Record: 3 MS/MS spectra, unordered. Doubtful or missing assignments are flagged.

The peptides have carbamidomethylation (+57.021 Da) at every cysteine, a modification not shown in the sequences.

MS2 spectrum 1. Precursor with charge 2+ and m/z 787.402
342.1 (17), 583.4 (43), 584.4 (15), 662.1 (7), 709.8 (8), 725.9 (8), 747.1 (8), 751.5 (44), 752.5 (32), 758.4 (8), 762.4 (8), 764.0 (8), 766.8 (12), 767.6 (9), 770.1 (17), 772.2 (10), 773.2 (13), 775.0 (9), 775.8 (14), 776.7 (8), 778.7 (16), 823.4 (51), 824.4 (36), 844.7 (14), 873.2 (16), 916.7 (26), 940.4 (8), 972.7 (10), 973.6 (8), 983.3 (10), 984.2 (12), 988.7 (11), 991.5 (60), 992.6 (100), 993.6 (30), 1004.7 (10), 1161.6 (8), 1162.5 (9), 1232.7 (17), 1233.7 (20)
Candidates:
1) DLLAGLPAPGVEVYC - 99%
Share of listed intensity explained: 36%
Bonds covered: 4 of 14
Specificity: one end was not made by the enzyme
Peak identities: y2 or b3 (342.1), b6 (583.4), b6 isotope (584.4), b8 (751.5), prec-H2O 2+ (778.7), y7 (823.4), y9 (991.5), b11 (1004.7), y11 (1161.6), b13 or y12 (1232.7)

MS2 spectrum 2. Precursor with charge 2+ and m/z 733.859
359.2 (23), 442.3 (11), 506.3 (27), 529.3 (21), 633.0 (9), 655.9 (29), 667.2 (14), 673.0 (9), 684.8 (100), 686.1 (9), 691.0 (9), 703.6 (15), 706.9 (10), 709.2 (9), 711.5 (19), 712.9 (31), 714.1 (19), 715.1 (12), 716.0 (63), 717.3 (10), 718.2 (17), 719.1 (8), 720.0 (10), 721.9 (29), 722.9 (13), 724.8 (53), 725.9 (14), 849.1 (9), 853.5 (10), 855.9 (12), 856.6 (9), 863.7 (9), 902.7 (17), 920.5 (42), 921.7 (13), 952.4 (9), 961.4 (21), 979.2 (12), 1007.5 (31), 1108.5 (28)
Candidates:
1) [Carbamyl]-ITTTSPWMFPSR - 80%
2) something else - 20%
Peak identities: b3 or y3 (359.2), b4-H2O (442.3), y4 (506.3), b5-H2O (529.3), y11 2+ (655.9), prec-H2O 2+ (724.8), y7 (920.5), y7 isotope (921.7), b8 (961.4), y8 (1007.5), y9 or b9 (1108.5)

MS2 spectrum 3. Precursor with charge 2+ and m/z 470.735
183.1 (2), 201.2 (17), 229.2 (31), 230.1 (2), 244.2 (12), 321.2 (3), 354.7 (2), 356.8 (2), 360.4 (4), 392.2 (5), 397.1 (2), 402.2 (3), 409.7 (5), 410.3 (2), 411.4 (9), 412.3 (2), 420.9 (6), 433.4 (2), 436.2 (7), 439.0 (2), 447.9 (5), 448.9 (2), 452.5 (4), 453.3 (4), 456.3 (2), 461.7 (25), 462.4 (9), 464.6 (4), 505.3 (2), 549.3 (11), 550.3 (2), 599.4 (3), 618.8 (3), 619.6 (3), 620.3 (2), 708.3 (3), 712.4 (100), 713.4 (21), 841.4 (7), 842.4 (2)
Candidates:
1) VEYLDSSK - 99%
Share of listed intensity explained: 71%
Bonds covered: 5 of 7
Specificity: one end was not made by the enzyme
Peak identities: a2 (201.2), b2 (229.2), y3 (321.2), y6 2+ (356.8), b3 (392.2), y4 (436.2), prec-H2O 2+ (461.7), b4 (505.3), y5 (549.3), y5 isotope (550.3), b5 (620.3), y6 (712.4), y6 isotope (713.4), y7 (841.4), y7 isotope (842.4)

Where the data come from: The material is from Homo sapiens. Sample conditions: method: Orbitrap Fusion Lumos, trypsin digest, CID. Peptides were produced with trypsin as the protease. Ion dissociation was performed by CID. Fragment masses are of low resolution, good to about 0.5 m/z.